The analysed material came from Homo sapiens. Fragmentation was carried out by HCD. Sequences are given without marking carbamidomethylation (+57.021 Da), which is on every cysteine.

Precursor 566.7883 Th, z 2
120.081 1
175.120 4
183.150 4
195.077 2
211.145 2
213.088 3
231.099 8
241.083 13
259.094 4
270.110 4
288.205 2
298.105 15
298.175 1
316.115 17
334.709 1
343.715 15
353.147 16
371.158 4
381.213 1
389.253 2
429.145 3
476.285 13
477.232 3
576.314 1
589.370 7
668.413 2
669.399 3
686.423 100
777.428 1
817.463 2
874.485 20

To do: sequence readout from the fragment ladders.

The precursor at m/z 566.7883, charge 2+, has a neutral mass of 1131.562 Da.

Series: y; read from: C-terminus; start: water plus a proton (19.018):
y1 175.120: +156.102 = R
y2 288.205: +113.085 = L/I
y3 389.253: +101.048 = T
y4 476.285: +87.032 = S
y5 589.370: +113.085 = L/I
y6 686.423: +97.053 = P
y7 817.463: +131.040 = M
y8 874.485: +57.022 = G
From: last y ion; to: whole peptide (MH+); difference: 258.08 = a mass that would fit E + E

b series, N-terminal residue first, counted from a proton (1.007):
b2 259.094: +258.087 = a mass that would fit E + E
b3 316.115: +57.021 = G

What the steps support is [258.087]GMPLSTLR; they leave the rest open. I and L are not distinguished.

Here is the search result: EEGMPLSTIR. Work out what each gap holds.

258.087: EE, 258.085 by calculation
Whole peptide: calculated 1131.559 Da, measured 1131.562.

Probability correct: 0.99
Peak identities: 175.120 [y1] | 288.205 [y2] | 389.253 [y3] | 476.285 [y4] | 589.370 [y5] | 686.423 [y6] | 343.715 [y6^2] | 817.463 [y7] | 874.485 [y8] | 259.094 [b2] | 316.115 [b3] | 668.413 [y6-H2O] | 669.399 [y6-NH3] | 334.709 [y6-H2O^2] | 241.083 [b2-H2O] | 298.105 [b3-H2O] | 429.145 [b4-H2O] | 231.099 [a2] | 183.150 [PL-CO internal] | 211.145 [PL internal] | 298.175 [PLS internal]